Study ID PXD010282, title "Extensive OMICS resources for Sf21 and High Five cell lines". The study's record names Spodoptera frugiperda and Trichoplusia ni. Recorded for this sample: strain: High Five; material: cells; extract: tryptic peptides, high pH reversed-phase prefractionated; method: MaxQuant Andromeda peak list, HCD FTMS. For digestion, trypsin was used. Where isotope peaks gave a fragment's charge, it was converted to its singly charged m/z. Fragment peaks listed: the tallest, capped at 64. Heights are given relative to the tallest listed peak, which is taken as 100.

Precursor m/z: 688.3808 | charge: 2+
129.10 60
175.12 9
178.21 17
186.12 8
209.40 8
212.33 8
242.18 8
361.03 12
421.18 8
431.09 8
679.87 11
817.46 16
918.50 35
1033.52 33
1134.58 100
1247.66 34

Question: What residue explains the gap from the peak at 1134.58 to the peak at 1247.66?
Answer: The observed gap, 113.08, agrees with the residue mass of leucine or isoleucine (L/I), 113.08.

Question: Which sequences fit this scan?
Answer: KLTDTSLSNQLR - 99%

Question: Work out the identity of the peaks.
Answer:
- 175.12: y_1
- 242.18: b_2
- 679.87: precursor-NH3++
- 817.46: y_7
- 918.50: y_8
- 1033.52: y_9
- 1134.58: y_10
- 1247.66: y_11

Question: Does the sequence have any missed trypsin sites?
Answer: Cleavage did not occur after K1; the total is 1.

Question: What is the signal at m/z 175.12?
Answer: Ion: y_1. m/z: 175.12. Corresponds to the last residue (R), charge 1+.

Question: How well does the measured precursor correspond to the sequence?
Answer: The error is +0.3 ppm relative to the theoretical m/z of 688.3806.

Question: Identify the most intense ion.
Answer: Ion y_10 is the peak at m/z 1134.58: the last 10 residues (TDTSLSNQLR), charge 1+.